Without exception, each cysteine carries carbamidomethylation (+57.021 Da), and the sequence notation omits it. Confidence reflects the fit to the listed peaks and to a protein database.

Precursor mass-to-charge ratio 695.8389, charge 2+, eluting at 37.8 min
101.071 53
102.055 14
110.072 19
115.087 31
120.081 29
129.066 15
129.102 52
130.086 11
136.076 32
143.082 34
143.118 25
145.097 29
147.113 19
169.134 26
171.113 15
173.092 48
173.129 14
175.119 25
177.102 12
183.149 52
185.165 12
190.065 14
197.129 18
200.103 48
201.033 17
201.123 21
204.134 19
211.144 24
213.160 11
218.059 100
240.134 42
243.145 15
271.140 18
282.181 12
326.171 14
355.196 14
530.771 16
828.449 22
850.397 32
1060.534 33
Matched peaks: 147.113: y1, 204.134: y2, 850.397: y8, 1060.534: y10, 530.771: y10++, 218.059: b2, 129.102: y1-H2O, 130.086: y1-NH3, 190.065: a2, 282.181: internal PIA, 102.055: E immonium
Matches:
  GCLPIAMSDLEGK 90%
Modified residues: only the fixed ones
Chemical formula: C58H99N15O20S2
Mass error: +0.0 ppm
Explained intensity: 31%
Protein match: Aldehyde-alcohol dehydrogenase (adhE, B6ENP6)
Protein positions: 465-477
Protein's organism: Aliivibrio salmonicida
Residues the ladder does not order: G1-C2, P4-I5, A6-E11

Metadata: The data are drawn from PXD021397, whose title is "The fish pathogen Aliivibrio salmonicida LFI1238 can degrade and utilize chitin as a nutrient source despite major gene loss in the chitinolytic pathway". Derived from Aliivibrio salmonicida LFI1238. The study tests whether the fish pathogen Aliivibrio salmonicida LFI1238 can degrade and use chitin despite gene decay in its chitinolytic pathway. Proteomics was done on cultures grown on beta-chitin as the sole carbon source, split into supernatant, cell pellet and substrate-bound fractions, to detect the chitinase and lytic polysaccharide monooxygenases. Sample conditions: strain: LFI1238; medium: minimal medium with 1% beta-chitin as sole carbon source; time: mid-exponential phase. Digestion enzyme: trypsin. Fragment spectra were generated by HCD and measured on Q Exactive.